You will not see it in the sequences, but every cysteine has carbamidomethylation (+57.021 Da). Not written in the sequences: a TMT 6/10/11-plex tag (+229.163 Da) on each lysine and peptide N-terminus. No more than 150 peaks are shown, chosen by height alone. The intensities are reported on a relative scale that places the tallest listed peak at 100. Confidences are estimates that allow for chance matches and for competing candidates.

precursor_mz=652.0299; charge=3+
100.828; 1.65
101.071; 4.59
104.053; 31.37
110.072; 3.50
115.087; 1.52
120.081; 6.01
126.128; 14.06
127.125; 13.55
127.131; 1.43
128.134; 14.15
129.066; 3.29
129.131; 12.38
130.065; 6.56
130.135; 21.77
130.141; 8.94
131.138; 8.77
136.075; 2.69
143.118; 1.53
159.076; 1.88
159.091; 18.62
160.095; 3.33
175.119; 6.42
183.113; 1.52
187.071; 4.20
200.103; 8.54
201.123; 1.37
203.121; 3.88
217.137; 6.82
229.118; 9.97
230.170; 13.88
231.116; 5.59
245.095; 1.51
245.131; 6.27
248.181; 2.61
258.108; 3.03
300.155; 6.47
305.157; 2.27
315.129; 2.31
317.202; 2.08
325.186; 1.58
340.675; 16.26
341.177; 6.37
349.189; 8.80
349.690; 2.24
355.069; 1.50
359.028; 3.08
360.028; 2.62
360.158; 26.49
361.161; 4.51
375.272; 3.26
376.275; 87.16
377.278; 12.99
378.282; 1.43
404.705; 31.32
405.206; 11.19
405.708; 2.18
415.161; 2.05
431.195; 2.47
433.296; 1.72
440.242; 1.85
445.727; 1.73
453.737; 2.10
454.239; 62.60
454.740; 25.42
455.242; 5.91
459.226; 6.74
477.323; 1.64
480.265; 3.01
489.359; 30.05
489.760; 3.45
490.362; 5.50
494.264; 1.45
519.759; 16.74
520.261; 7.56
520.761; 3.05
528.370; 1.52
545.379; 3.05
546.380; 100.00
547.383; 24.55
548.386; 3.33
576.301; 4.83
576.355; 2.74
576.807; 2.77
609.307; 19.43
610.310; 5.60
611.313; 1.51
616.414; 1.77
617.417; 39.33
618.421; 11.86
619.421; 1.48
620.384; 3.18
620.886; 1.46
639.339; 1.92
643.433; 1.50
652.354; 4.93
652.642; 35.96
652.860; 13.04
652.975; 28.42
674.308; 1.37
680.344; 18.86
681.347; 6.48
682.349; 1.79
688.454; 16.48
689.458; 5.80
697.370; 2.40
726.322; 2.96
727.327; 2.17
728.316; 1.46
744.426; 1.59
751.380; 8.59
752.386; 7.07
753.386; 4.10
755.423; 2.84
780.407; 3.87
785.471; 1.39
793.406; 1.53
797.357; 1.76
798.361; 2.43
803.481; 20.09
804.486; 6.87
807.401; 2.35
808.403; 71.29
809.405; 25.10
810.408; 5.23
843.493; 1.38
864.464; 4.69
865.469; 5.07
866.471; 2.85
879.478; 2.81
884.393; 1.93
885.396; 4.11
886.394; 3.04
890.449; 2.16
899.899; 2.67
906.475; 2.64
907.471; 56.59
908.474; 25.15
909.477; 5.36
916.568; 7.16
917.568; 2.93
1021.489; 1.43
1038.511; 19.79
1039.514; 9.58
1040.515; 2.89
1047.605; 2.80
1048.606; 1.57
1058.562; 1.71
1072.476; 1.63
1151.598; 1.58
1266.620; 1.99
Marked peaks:
376.275	y1 +K
489.359	y2 +I
546.380	y3 +G
617.417	y4 +A
688.454	y5 +A
803.481	y6 +D
916.568	y7 +L
1047.605	y8 +M
317.202	b1 +S
480.265	b2 +Y
609.307	b3 +E
680.344	b4 +A
808.403	b5 +Q
907.471	b6 +V
1038.511	b7 +M
1151.598	b8 +L
1266.620	b9 +D
528.370	y3-H2O
785.471	y6-H2O
890.449	b6-NH3
1021.489	b7-NH3
652.354	a4
780.407	a5
879.478	a6
129.066	internal AG
159.076	internal DA-CO
187.071	internal DA
200.103	internal AQ
201.123	internal LD-CO
203.121	internal VM-CO
217.137	internal ML-CO
229.118	internal LD
231.116	internal VM
245.131	internal ML
258.108	internal DAA
300.155	internal LDA
315.129	internal DAAG
360.158	internal MLD
431.195	internal MLDA
459.226	internal VMLD
101.071	immonium Q
104.053	immonium M
136.075	immonium Y
230.170	cleaved tag
126.128	reporter
127.125	reporter
127.131	reporter
128.134	reporter
129.131	reporter
130.135	reporter
130.141	reporter
131.138	reporter
361.161	internal MLD isotope
377.278	y1 isotope
378.282	y1 2nd isotope
490.362	y2 isotope
547.383	y3 isotope
548.386	y3 2nd isotope
610.310	b3 isotope
611.313	b3 2nd isotope
618.421	y4 isotope
619.421	y4 2nd isotope
681.347	b4 isotope
682.349	b4 2nd isotope
689.458	y5 isotope
804.486	y6 isotope
809.405	b5 isotope
810.408	b5 2nd isotope
908.474	b6 isotope
909.477	b6 2nd isotope
917.568	y7 isotope
1039.514	b7 isotope
1040.515	b7 2nd isotope
1048.606	y8 isotope
Proposed sequence: SYEAQVMLDAAGIK [0.99]
Mass error: +1.6 ppm | Bond coverage: 13 of 13 | Observed mass: 1953.068 Da | Order not shown by the fragments: none

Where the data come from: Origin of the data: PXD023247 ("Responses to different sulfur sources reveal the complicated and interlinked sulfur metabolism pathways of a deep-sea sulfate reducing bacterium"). Sample source (organism): Oceanidesulfovibrio marinus. Recorded for this sample: run type: fraction series; strain: CS1; material: cells. Protease: trypsin. MS/MS on Q Exactive Plus, fragmentation by HCD.